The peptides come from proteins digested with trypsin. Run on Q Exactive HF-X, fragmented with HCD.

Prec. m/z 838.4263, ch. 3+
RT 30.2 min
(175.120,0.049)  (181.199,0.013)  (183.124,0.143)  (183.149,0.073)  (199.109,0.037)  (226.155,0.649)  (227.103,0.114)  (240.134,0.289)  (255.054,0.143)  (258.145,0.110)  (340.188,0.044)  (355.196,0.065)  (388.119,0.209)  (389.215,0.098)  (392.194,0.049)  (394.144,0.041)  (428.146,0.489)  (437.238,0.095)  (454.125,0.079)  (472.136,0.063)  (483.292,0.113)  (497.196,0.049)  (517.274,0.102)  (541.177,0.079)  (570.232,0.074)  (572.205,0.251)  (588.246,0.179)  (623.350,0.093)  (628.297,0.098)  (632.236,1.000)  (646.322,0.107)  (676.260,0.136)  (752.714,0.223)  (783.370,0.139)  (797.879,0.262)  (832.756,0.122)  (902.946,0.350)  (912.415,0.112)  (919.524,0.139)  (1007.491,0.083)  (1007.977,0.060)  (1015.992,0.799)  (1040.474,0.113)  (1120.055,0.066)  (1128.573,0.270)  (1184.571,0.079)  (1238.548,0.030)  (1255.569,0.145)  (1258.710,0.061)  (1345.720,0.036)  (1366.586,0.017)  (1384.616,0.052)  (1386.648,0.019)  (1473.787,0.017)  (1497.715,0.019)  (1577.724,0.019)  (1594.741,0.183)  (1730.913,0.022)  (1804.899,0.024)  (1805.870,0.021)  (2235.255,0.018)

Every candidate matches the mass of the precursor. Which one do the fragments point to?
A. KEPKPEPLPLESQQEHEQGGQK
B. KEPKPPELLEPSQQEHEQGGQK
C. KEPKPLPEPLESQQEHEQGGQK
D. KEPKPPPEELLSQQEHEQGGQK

Candidate A, KEPKPEPLPLESQQEHEQGGQK. Ion types: b and y; matched: 26 for A, 22 for B, 24 for C and 19 for D.

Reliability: confident
Annotated peaks:
m/z 389.215: y4
m/z 517.274: y5 +Q
m/z 646.322: y6 +E
m/z 783.370: y7 +H
m/z 392.194: y7++
m/z 912.415: y8 +E
m/z 1040.474: y9 +Q
m/z 1255.569: y11 +SQ
m/z 628.297: y11++
m/z 1384.616: y12 +E
m/z 1497.715: y13 +L
m/z 1594.741: y14 +P
m/z 797.879: y14++
m/z 1804.899: y16 +PL
m/z 902.946: y16++
m/z 1015.992: y18++ +PE
m/z 1128.573: y20++ +PK
m/z 752.714: y20+++
m/z 258.145: b2 +KE
m/z 355.196: b3 +P
m/z 483.292: b4 +K
m/z 919.524: b8
m/z 1258.710: b11 +PLE
m/z 1345.720: b12 +S
m/z 1473.787: b13 +Q
m/z 1730.913: b15 +QE
m/z 1120.055: b20++
m/z 1238.548: y11-NH3
m/z 1366.586: y12-H2O
m/z 1577.724: y14-NH3
m/z 1007.491: y18-NH3++
m/z 1184.571: y21-NH3++
m/z 240.134: b2-H2O
m/z 832.756: prec-NH3+++
m/z 199.109: EP-CO internal
m/z 226.155: PK internal
m/z 227.103: EP internal
m/z 340.188: EPL internal
m/z 437.238: PEPL internal